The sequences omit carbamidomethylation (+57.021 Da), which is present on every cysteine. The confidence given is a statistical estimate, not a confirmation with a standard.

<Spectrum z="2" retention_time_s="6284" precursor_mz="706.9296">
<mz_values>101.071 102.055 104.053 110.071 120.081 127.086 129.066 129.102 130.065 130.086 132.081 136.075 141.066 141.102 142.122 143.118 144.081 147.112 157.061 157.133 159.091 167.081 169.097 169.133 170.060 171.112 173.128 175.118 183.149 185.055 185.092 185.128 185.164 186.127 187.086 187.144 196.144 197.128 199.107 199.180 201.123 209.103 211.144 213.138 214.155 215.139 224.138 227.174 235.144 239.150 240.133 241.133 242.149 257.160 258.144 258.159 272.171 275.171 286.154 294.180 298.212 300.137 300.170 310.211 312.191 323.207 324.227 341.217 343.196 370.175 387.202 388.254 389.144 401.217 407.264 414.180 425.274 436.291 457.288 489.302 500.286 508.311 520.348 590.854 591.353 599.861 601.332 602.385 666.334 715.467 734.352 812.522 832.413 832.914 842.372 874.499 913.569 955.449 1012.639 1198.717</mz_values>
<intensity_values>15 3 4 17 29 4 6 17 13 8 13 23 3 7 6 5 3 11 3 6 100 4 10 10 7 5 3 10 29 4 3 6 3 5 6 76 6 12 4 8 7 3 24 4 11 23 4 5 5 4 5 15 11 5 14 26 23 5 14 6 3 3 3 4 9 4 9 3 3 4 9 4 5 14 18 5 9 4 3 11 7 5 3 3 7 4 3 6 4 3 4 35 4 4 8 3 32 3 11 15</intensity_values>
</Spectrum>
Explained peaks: 147.112 (y1 +K) | 275.171 (y2 +Q) | 388.254 (y3 +I) | 489.302 (y4 +T) | 602.385 (y5 +I) | 715.467 (y6 +I) | 812.522 (y7 +P) | 913.569 (y8 +T) | 457.288 (y8 2+) | 1012.639 (y9 +V) | 1198.717 (y10 +W) | 599.861 (y10 2+) | 215.139 (b2 +TI) | 401.217 (b3 +W) | 500.286 (b4 +V) | 601.332 (b5 +T) | 129.102 (y1-H2O) | 130.086 (y1-NH3) | 257.160 (y2-H2O) | 258.144 (y2-NH3) | 590.854 (y10-H2O 2+) | 591.353 (y10-NH3 2+) | 197.128 (b2-H2O) | 187.144 (a2) | 171.112 (internal-TP-CO) | 173.128 (internal-VT-CO) | 183.149 (internal-PI-CO) | 199.107 (internal-TP) | 199.180 (internal-II-CO) | 201.123 (internal-VT) | 211.144 (internal-PI) | 214.155 (internal-IQ-CO) | 227.174 (internal-II) | 242.149 (internal-IQ) | 258.159 (internal-WV-CO) | 286.154 (internal-WV) | 294.180 (internal-TPI-H2O) | 300.170 (internal-IW) | 312.191 (internal-TPI) | 324.227 (internal-PII) | 343.196 (internal-TIQ) | 387.202 (internal-WVT) | 425.274 (internal-TPII) | 101.071 (imm(Q)) | 159.091 (imm(W))
Assignment: TIWVTPIITIQK, very high, 99%
Modifications: none
Formula: C68H113N15O17
Monoisotopic mass: 1411.8439 Da
Precursor error: +0.5 ppm
Matched intensity: 63%
Bonds covered: 10 of 11
Measured neutral mass: 1411.845 Da
Order not fixed by the main ion series: T1-I2

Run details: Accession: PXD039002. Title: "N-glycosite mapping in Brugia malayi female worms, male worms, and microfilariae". The specimen is from Brugia malayi. The sample: material: microfilariae; time: microfilariae; treatment: PNGase F deglycosylation in 18O water; extract: total tryptic peptides (no enrichment). The sample was digested using trypsin. Mass spectrometer Q Exactive, fragmentation HCD.